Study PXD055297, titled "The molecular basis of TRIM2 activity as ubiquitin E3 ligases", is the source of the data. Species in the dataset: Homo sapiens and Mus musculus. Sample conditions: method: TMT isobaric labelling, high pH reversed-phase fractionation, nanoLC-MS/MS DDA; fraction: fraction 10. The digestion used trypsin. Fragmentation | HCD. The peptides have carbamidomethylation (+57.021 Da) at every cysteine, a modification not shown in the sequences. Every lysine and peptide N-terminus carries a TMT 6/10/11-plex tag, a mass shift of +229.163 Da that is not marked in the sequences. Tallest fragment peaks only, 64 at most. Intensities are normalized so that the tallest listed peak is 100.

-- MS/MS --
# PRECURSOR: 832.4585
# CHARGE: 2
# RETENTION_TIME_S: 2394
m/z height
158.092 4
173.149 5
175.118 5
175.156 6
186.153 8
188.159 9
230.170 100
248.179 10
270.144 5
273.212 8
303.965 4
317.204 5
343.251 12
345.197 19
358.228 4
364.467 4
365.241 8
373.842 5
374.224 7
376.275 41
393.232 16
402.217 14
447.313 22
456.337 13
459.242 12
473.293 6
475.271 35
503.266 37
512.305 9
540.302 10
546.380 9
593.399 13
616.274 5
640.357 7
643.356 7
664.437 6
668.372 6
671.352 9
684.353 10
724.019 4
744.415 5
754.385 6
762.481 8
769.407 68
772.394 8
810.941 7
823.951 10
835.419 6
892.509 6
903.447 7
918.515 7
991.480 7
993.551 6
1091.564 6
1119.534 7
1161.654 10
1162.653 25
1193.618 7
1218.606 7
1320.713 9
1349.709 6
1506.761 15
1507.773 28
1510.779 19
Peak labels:
376.28  y1 +K
447.31  y2 +A
546.38  y3 +V
892.51  y6 +MSQ
993.55  y7 +T
1161.65  y9 +PA
345.20  b1 +D
402.22  b2 +G
503.27  b3 +T
671.35  b5 +PA
772.39  b6 +T
903.45  b7 +M
754.39  b6-H2O
317.20  a1
374.22  a2
475.27  a3
643.36  a5
823.95  p-NH3^2
270.14  internal TPA
616.27  internal PATMSQ
230.17  cleaved tag
Matches:
1. DGTPATMSQVAK, probability 0.99
Monoisotopic mass: 1662.9017 Da | From protein: Cytochrome c1, heme protein, mitochondrial (Cyc1, Q9D0M3) | Species: Mus musculus